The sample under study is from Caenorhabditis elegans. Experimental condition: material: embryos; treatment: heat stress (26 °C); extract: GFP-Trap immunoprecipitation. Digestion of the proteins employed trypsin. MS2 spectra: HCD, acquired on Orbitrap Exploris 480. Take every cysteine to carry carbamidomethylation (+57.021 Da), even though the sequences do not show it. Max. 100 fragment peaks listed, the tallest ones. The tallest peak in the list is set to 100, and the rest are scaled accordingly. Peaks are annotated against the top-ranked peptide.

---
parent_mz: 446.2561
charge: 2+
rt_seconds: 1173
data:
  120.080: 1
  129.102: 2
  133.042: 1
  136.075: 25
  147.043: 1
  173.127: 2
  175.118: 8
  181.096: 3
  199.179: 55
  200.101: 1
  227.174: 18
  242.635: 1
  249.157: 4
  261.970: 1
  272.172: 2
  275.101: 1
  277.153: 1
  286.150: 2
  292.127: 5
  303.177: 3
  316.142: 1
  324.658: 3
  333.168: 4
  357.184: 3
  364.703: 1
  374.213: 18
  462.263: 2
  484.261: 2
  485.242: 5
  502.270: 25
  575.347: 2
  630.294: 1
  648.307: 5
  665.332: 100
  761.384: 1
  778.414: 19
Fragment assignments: 665.332: y_5 | 199.179: a_2 | 502.270: y_4 | 136.075: immonium Y | 778.414: y_6 | 227.174: b_2 | 374.213: y_3 | 175.118: y_1 | 292.127: int. YQ | 485.242: y_4-NH3 | 648.307: y_5-NH3 | 333.168: y_5++ | 249.157: int. LY-CO | 303.177: y_2 | 357.184: y_3-NH3 | 324.658: y_5-NH3++ | 286.150: y_2-NH3 | 484.261: y_4-H2O | 277.153: int. LY | 200.101: int. QA | 761.384: y_6-NH3
Candidate sequences: {"LLYQAQR": "near certain, 99%"}
Elemental formula: C40H66N12O11; Monoisotopic mass: 890.4974 Da; Mass error: +0.3 ppm; Cleavages seen: 6 of 6; Source protein: Laminin subunit beta-1 (lam-1, O44565); Residues: 1735-1741; Species: Caenorhabditis elegans; Precursor neutral mass: 890.498 Da; Order not fixed by the main ion series: none